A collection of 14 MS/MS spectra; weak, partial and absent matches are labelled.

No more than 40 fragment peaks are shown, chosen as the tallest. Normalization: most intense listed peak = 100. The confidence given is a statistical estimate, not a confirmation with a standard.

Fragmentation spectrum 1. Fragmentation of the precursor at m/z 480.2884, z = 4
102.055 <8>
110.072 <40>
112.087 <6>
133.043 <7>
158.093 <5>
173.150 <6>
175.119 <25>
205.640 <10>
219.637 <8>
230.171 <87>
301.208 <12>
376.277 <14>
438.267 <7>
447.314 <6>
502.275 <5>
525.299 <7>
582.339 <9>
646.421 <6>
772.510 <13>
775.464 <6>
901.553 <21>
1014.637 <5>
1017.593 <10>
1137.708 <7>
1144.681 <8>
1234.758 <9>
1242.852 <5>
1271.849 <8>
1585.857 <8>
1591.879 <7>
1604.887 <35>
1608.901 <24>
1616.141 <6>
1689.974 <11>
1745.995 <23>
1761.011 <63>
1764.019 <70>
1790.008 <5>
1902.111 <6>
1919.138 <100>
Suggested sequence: [+229.1629]-ANK[+229.1629]ELEEK[+229.1629]NR - 90%
Peak labels:
175.119,y1
646.421,y3
775.464,y4
1017.593,y6
301.208,b1
772.510,b3
901.553,b4
1014.637,b5
158.093,y1-17
102.055,imm. E
112.087,imm. R-17
230.171,intact tag

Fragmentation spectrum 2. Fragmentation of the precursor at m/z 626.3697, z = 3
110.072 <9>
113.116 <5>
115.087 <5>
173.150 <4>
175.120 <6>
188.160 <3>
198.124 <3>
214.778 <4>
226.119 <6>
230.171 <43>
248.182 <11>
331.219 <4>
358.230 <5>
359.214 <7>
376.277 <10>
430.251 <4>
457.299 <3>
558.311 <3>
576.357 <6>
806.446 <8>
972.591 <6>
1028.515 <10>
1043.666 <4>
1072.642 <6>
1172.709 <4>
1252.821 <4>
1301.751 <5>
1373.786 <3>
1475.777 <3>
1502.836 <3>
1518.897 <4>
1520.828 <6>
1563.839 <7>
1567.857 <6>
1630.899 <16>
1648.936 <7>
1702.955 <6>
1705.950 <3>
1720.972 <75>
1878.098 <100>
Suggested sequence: [+229.1629]-EAQGK[+229.1629]VTEAEK[+229.1629] - 90%
Peak labels:
376.277,y1
576.357,y3
806.446,y5
1518.897,y10
359.214,b1
430.251,b2
558.311,b3
972.591,b5
1172.709,b7
1301.751,b8
331.219,a1
230.171,intact tag

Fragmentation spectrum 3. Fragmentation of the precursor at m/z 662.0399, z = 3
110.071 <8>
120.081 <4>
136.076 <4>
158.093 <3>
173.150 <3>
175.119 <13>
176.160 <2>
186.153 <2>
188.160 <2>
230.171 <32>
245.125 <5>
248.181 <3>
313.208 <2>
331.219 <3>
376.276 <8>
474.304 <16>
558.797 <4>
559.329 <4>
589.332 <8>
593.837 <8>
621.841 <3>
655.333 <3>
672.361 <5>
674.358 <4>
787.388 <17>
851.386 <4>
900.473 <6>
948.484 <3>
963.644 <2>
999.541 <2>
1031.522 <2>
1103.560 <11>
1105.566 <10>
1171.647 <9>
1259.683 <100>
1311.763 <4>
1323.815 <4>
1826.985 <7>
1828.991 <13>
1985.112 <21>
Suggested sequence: [+229.1629]-TLDDMSEMVK[+229.1629]K[+229.1629] - 90%
Peak labels:
376.276,y1
963.644,y4
331.219,b1
559.329,b3
674.358,b4
787.388,b5-18
230.171,intact tag

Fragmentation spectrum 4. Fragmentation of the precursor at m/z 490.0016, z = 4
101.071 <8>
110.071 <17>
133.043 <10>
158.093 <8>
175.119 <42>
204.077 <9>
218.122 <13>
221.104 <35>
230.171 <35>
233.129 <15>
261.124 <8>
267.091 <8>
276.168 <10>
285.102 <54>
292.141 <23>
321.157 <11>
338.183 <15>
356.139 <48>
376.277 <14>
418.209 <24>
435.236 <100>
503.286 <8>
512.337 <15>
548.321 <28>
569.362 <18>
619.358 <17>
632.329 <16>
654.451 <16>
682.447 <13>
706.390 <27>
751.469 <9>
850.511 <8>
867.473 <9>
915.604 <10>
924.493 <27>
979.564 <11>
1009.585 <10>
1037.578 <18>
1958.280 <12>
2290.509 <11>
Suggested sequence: [+229.1629]-LC[+57.0215]EAC[+57.0215]PM[+15.9949]HSLHK[+229.1629] - 90%
Peak labels:
376.277,y1
850.511,y5
503.286,b2
632.329,b3
110.071,imm. H
133.043,imm. C(cam)
230.171,intact tag

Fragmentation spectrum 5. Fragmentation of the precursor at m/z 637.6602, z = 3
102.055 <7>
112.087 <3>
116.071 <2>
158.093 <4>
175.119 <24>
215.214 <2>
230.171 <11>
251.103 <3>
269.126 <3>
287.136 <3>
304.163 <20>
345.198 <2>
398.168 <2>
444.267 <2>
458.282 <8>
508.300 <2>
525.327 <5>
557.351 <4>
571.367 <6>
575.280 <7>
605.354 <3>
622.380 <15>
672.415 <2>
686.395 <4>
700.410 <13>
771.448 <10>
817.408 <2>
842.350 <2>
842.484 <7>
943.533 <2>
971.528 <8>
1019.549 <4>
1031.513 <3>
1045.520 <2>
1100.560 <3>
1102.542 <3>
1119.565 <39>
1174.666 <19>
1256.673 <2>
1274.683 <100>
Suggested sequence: [+229.1629]-DVLETEDEEPPPRR - 99%
Peak labels:
175.119,y1
525.327,y4
622.380,y5
345.198,b1
444.267,b2
557.351,b3
686.395,b4
1031.513,b7
158.093,y1-17
508.300,y4-17
605.354,y5-17
102.055,imm. E
112.087,imm. R-17
230.171,intact tag

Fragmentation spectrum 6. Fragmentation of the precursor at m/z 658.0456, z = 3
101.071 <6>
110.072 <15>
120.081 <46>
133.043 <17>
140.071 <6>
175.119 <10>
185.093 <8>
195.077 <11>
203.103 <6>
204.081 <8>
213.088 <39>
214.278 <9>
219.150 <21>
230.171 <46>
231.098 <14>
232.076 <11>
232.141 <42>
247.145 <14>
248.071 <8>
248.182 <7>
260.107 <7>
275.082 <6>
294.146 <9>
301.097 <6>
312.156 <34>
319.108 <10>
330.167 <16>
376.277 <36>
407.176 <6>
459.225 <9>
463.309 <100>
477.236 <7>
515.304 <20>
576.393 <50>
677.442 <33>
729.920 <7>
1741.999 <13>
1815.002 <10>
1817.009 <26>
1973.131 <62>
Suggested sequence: [+229.1629]-GIDLTQVK[+229.1629]GTGPDGR - 60%
Peak labels:
175.119,y1
232.141,y2
515.304,b3
101.071,imm. Q
230.171,intact tag

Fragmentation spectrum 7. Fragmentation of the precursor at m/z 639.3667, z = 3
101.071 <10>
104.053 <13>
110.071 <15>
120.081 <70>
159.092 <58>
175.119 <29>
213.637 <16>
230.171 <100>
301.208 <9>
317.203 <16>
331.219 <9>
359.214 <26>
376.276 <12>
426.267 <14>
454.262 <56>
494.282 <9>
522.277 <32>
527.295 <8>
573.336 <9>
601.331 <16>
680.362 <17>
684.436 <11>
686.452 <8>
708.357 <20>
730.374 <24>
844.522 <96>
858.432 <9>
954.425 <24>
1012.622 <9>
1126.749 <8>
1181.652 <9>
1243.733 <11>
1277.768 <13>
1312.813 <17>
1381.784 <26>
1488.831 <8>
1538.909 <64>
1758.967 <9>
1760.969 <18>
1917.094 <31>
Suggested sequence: [+229.1629]-AQPK[+229.1629]EVMFPPGTR - 90%
Peak labels:
175.119,y1
527.295,y5
301.208,b1
1012.622,b5
101.071,imm. Q
104.053,imm. M
120.081,imm. F
230.171,intact tag

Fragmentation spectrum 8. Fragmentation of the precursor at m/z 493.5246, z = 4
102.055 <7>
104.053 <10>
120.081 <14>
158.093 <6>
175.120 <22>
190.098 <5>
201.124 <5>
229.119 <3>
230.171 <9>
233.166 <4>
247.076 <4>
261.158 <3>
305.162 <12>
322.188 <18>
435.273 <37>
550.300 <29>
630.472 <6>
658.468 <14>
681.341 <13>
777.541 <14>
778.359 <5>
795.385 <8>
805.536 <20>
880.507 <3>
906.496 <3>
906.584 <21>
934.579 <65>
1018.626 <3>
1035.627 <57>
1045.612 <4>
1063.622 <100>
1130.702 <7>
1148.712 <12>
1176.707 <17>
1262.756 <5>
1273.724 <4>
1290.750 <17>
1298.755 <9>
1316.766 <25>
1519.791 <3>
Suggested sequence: [+229.1629]-AK[+229.1629]FEELNMDLFR - 99%
Peak labels:
175.120,y1
322.188,y2
435.273,y3
550.300,y4
681.341,y5
795.385,y6
658.468,b2
805.536,b3
934.579,b4
1063.622,b5
1176.707,b6
1290.750,b7
158.093,y1-17
305.162,y2-17
778.359,y6-17
1045.612,b5-18
1273.724,b7-17
1519.791,b9-17
630.472,a2
777.541,a3
906.584,a4
1035.627,a5
1148.712,a6
1262.756,a7
201.124,int DL-28
229.119,int DL
247.076,int MD
102.055,imm. E
104.053,imm. M
120.081,imm. F
230.171,intact tag

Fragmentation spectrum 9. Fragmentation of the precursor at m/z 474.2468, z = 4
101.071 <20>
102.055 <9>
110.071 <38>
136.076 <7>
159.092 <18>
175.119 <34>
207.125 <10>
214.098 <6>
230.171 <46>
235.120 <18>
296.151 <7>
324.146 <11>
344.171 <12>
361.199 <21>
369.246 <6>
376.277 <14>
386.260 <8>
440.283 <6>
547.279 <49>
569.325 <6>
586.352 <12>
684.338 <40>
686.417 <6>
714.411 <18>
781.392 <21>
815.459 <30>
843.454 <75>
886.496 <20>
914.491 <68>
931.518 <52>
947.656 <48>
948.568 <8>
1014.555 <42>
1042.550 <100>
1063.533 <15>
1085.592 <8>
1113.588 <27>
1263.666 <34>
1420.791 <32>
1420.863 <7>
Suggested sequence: [+229.1629]-RAEQEAQAPHWWR - 99%
Peak labels:
175.119,y1
361.199,y2
547.279,y3
684.338,y4
781.392,y5
586.352,b3
714.411,b4
843.454,b5
914.491,b6
1042.550,b7
1113.588,b8
344.171,y2-17
440.283,b2-17
569.325,b3-17
686.417,a4
815.459,a5
886.496,a6
1014.555,a7
1085.592,a8
207.125,int PH-28
235.120,int PH
296.151,int HW-28
324.146,int HW
101.071,imm. Q
102.055,imm. E
110.071,imm. H
159.092,imm. W
230.171,intact tag

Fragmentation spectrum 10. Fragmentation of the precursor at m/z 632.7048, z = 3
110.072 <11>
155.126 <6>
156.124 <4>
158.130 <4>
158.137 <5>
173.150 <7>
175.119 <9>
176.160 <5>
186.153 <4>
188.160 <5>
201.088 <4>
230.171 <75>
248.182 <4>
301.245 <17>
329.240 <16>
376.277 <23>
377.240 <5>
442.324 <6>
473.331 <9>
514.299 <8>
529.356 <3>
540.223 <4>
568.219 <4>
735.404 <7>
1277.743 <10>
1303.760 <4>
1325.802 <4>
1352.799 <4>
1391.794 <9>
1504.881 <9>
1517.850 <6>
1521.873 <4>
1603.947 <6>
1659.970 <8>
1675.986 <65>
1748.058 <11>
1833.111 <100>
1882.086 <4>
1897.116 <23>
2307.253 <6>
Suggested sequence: [+229.1629]-VISM[+15.9949]QK[+229.1629]GGNMK[+229.1629] - 90%
Peak labels:
376.277,y1
735.404,y5
329.240,b1
442.324,b2
529.356,b3
1303.760,y8-64
1325.802,b9-64
301.245,a1
230.171,intact tag

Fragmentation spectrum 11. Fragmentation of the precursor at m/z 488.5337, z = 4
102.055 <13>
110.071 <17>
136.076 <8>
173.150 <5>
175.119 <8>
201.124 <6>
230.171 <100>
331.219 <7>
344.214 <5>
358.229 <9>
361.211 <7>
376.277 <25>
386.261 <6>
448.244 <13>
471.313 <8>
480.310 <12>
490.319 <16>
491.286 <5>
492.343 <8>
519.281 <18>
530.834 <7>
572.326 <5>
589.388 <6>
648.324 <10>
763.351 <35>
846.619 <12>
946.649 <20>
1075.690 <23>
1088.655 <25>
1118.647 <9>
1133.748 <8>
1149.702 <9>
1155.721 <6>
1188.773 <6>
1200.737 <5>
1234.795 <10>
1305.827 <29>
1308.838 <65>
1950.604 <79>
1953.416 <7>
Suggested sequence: [+229.1629]-MSAEDIEK[+229.1629]VNK[+229.1629] - 99%
Peak labels:
376.277,y1
490.319,y2
589.388,y3
946.649,y4
1075.690,y5
1188.773,y6
361.211,b1
448.244,b2
519.281,b3
648.324,b4
763.351,b5
491.286,a3
102.055,imm. E
230.171,intact tag

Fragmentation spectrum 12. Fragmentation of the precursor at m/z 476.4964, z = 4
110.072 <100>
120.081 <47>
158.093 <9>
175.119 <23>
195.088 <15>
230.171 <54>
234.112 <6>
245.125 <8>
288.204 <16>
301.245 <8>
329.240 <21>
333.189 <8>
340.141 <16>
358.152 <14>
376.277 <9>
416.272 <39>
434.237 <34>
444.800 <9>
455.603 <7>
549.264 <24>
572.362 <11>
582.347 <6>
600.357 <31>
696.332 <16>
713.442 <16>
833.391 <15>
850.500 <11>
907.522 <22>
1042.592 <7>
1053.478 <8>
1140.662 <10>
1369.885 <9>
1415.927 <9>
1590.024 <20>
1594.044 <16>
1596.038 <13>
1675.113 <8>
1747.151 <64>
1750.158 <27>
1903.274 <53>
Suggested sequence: [+229.1629]-VSPSIHGYHFDTASR - 99%
Peak labels:
175.119,y1
333.189,y3
434.237,y4
549.264,y5
696.332,y6
833.391,y7
1053.478,y9
329.240,b1
416.272,b2
600.357,b4
713.442,b5
850.500,b6
907.522,b7
158.093,y1-17
245.125,y2-17
582.347,b4-18
301.245,a1
572.362,a4
195.088,int HG
358.152,int HGY
110.072,imm. H
120.081,imm. F
230.171,intact tag

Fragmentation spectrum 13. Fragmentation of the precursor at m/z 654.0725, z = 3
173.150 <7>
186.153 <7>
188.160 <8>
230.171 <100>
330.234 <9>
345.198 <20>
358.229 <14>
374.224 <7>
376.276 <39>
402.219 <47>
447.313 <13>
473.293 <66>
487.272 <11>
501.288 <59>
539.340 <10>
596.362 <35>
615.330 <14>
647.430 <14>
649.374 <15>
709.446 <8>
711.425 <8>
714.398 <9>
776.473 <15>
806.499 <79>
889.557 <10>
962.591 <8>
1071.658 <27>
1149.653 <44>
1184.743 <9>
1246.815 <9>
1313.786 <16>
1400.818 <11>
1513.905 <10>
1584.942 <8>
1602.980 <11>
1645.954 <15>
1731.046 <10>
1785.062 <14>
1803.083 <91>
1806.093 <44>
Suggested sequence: [+229.1629]-QEQVK[+229.1629]IESLAK[+229.1629] - 99%
Peak labels:
376.276,y1
447.313,y2
647.430,y4
776.473,y5
889.557,y6
1246.815,y7
1602.980,y10
358.229,b1
487.272,b2
615.330,b3
714.398,b4
1071.658,b5
1184.743,b6
1313.786,b7
1400.818,b8
1513.905,b9
1584.942,b10
330.234,a1
230.171,intact tag

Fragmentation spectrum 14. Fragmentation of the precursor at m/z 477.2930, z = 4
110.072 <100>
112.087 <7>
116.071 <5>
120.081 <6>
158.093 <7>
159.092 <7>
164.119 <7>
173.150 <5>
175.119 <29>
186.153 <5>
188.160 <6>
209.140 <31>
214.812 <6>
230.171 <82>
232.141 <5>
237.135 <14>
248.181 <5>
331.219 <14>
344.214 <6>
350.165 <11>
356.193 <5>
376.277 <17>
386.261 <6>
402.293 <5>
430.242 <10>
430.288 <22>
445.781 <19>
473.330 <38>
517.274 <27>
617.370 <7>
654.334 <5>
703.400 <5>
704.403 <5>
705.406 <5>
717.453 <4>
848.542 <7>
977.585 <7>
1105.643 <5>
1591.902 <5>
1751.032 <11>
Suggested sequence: [+229.1629]-NFK[+229.1629]EQAPK[+229.1629]TR - 90%
Peak labels:
175.119,y1
344.214,b1
848.542,b3
977.585,b4
1105.643,b5
158.093,y1-17
112.087,imm. R-17
120.081,imm. F
230.171,intact tag

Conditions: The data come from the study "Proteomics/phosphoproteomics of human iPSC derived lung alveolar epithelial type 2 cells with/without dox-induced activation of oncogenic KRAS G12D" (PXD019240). Material from Homo sapiens was analysed. The sample was digested using trypsin. Instrument for these spectra: Q Exactive HF-X. Processing: isotope clusters collapsed and converted to charge 1; other peaks left as measured.